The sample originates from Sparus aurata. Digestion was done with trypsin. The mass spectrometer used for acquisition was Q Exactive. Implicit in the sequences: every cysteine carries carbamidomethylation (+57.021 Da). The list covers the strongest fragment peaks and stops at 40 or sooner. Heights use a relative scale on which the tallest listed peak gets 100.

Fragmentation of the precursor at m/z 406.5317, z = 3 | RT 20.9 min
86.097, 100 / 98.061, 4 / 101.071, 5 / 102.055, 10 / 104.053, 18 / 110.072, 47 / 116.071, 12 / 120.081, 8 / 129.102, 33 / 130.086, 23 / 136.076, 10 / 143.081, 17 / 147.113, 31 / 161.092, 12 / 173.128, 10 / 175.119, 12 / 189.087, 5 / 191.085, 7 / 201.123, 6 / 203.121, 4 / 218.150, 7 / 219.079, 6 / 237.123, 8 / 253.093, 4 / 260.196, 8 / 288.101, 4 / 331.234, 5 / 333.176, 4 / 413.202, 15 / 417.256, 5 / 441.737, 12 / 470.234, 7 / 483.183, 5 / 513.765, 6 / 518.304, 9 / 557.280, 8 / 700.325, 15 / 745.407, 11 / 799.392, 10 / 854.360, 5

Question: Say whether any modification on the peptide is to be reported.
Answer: No modifications to list.

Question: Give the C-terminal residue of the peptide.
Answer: Lysine [K].

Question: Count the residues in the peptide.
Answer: Residue count: 11.

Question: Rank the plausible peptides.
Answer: LSSMVTEHDAK - very strong, 99%

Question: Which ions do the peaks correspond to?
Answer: 86.10 is imm. L/I; 102.06 is imm. E; 104.05 is imm. M; 110.07 is imm. H; 129.10 is y1-18; 130.09 is y1-17; 147.11 is y1; 173.13 is a2; 191.09 is int SM-28; 201.12 is b2; 218.15 is y2; 219.08 is int SM; 253.09 is int HD; 333.18 is y3; 470.23 is y4; 483.18 is int TEHD; 700.33 is y6; 799.39 is y7

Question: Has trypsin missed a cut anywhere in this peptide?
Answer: The peptide contains none.

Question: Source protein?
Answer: Tyrosine--tRNA ligase (YARS1, A0A671U9R7), residues 168 to 178.